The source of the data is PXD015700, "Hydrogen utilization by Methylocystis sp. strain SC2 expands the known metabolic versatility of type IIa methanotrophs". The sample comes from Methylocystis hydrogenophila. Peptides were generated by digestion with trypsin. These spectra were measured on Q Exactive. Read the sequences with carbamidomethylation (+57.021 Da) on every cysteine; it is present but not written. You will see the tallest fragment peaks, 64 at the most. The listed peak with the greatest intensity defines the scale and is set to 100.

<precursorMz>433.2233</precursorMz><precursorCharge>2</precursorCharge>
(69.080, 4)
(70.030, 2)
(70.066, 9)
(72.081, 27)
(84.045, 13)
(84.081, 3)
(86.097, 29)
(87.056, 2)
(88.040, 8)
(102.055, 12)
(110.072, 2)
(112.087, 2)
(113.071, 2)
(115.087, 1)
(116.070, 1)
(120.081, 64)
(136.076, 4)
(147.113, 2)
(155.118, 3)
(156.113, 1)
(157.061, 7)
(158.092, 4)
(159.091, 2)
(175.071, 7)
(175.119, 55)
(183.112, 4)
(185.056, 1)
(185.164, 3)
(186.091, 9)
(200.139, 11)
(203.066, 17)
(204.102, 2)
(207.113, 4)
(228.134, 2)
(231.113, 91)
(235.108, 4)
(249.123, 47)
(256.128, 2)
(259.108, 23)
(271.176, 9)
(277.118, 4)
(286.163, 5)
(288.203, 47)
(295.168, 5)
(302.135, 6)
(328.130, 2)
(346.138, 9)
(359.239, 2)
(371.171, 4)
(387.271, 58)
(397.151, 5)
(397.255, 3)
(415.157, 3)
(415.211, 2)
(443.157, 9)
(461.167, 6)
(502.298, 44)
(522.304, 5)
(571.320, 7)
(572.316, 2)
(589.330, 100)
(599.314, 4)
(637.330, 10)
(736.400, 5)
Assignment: EFSDVIR
Conf.: 99%
Formula: C38H60N10O13
Calculated monoisotopic mass: 864.4341 Da
Intensity explained: 74%
Backbone bonds with an ion: 6 of 6
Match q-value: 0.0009
Measured neutral mass: 864.432 Da
Peaks accounted for:
(69.080, 4) ?
(70.030, 2) ?
(70.066, 9) ?
(72.081, 27) imm V
(84.045, 13) imm E-18
(84.081, 3) ?
(86.097, 29) imm L/I
(87.056, 2) ?
(88.040, 8) imm D
(102.055, 12) a1
(110.072, 2) ?
(112.087, 2) imm R-17
(113.071, 2) ?
(115.087, 1) ?
(116.070, 1) ?
(120.081, 64) imm F
(136.076, 4) ?
(147.113, 2) ?
(155.118, 3) ?
(156.113, 1) ?
(157.061, 7) ?
(158.092, 4) y1-17
(159.091, 2) ?
(175.071, 7) internal SD-28
(175.119, 55) y1
(183.112, 4) ?
(185.056, 1) internal SD-18
(185.164, 3) ?
(186.091, 9) ?
(200.139, 11) ?
(203.066, 17) internal SD
(204.102, 2) ?
(207.113, 4) internal FS-28
(228.134, 2) ?
(231.113, 91) ?
(235.108, 4) internal FS
(249.123, 47) a2
(256.128, 2) ?
(259.108, 23) b2-18
(271.176, 9) y2-17
(277.118, 4) b2
(286.163, 5) y5-18^2+
(288.203, 47) y2
(295.168, 5) y5^2+
(302.135, 6) internal SDV
(328.130, 2) ?
(346.138, 9) b3-18
(359.239, 2) ?
(371.171, 4) ?
(387.271, 58) y3
(397.151, 5) ?
(397.255, 3) ?
(415.157, 3) ?
(415.211, 2) ?
(443.157, 9) ?
(461.167, 6) b4-18
(502.298, 44) y4
(522.304, 5) ?
(571.320, 7) y5-18
(572.316, 2) ?
(589.330, 100) y5
(599.314, 4) ?
(637.330, 10) ?
(736.400, 5) y6